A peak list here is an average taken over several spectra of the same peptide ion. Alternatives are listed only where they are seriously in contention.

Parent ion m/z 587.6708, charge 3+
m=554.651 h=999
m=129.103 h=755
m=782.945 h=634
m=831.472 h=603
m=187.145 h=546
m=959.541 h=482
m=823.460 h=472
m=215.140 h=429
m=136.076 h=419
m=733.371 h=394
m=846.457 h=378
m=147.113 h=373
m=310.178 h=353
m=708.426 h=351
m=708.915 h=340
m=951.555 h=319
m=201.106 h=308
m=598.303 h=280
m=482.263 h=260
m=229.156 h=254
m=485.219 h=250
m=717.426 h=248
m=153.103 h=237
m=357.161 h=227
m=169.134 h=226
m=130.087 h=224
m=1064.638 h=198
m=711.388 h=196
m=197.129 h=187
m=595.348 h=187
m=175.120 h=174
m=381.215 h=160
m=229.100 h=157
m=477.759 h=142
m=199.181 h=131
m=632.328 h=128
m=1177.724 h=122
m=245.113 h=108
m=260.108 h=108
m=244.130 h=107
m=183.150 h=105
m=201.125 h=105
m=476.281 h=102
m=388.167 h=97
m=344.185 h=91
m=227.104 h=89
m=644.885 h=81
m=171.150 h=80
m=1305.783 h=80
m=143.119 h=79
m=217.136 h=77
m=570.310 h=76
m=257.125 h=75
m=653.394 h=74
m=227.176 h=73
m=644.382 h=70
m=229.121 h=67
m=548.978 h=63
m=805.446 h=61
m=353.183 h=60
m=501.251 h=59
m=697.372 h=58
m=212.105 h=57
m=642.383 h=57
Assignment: VPMQQLLKDLLTAYK, 0.99
Elemental formula: C81H137N19O22S
Calculated mass: 1759.9906 Da
Matched intensity: 78%
Organism: Escherichia coli
Annotated peaks:
m=554.651 h=999 <y14^3>
m=129.103 h=755 <y1-H2O>
m=782.945 h=634 <y13^2>
m=831.472 h=603 <y14^2>
m=187.145 h=546 <internal LT-CO>
m=959.541 h=482 <?>
m=823.460 h=472 <y7>
m=215.140 h=429 <internal LT>
m=136.076 h=419 <immonium Y>
m=733.371 h=394 <?>
m=846.457 h=378 <?>
m=147.113 h=373 <y1>
m=310.178 h=353 <y2>
m=708.426 h=351 <y6>
m=708.915 h=340 <y12-NH3^2>
m=951.555 h=319 <y8>
m=201.106 h=308 <internal PM-CO>
m=598.303 h=280 <internal PMQQL>
m=482.263 h=260 <y4>
m=229.156 h=254 <?>
m=485.219 h=250 <internal PMQQ>
m=717.426 h=248 <y12^2>
m=153.103 h=237 <?>
m=357.161 h=227 <internal PMQ>
m=169.134 h=226 <a2>
m=130.087 h=224 <y1-NH3>
m=1064.638 h=198 <y9>
m=711.388 h=196 <internal PMQQLL>
m=197.129 h=187 <b2>
m=595.348 h=187 <y5>
m=175.120 h=174 <?>
m=381.215 h=160 <y3>
m=229.100 h=157 <internal PM>
m=477.759 h=142 <?>
m=199.181 h=131 <internal LL-CO>
m=632.328 h=128 <?>
m=1177.724 h=122 <y10>
m=245.113 h=108 <?>
m=260.108 h=108 <internal MQ>
m=244.130 h=107 <internal KD>
m=183.150 h=105 <?>
m=201.125 h=105 <internal DL-CO>
m=476.281 h=102 <y8^2>
m=388.167 h=97 <internal MQQ>
m=344.185 h=91 <?>
m=227.104 h=89 <?>
m=644.885 h=81 <y11-NH3^2>
m=171.150 h=80 <?>
m=1305.783 h=80 <y11>
m=143.119 h=79 <?>
m=217.136 h=77 <?>
m=570.310 h=76 <?>
m=257.125 h=75 <internal QQ>
m=653.394 h=74 <y11^2>
m=227.176 h=73 <internal LL>
m=644.382 h=70 <?>
m=229.121 h=67 <internal DL>
m=548.978 h=63 <?>
m=805.446 h=61 <y7-H2O>
m=353.183 h=60 <?>
m=501.251 h=59 <internal MQQL>
m=697.372 h=58 <b6>
m=212.105 h=57 <?>
m=642.383 h=57 <?>

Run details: Sample organism: Escherichia coli. The spectra were recorded with HCD fragmentation.